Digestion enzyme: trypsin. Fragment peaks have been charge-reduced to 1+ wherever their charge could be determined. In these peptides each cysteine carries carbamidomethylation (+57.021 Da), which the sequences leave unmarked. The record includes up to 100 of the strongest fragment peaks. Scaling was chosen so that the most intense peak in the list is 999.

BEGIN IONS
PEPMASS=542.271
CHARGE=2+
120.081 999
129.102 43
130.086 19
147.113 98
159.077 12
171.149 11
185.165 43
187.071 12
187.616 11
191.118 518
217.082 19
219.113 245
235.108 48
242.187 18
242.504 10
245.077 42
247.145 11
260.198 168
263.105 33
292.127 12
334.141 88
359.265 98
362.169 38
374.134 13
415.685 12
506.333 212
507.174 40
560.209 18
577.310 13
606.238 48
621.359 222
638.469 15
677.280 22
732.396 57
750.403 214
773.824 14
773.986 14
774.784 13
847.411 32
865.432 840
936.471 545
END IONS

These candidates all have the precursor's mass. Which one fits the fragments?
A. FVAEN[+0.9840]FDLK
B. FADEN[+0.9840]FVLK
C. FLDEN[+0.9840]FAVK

Option B, FADEN[+0.9840]FVLK. Matches among the b and y ions: 4 for A, 10 for B and 2 for C.

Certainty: 99%
What each peak is:
imm F 120.08
y7 865.43
y8 936.47
a2 191.12
b2 219.11
y5 621.36
y6 750.40
y4 506.33
y2 260.20
y1 147.11
y3 359.27
b3 334.14
y6-H2O 732.40
internal N[+0.9840]F-CO 235.11
y1-H2O 129.10
internal DE 245.08
internal DEN[+0.9840]F 507.17
internal N[+0.9840]FV 362.17
internal N[+0.9840]F 263.11
y1-NH3 130.09
internal DE-CO 217.08
y2-H2O 242.19
internal AD-CO 159.08
internal AD 187.07
internal FV 247.15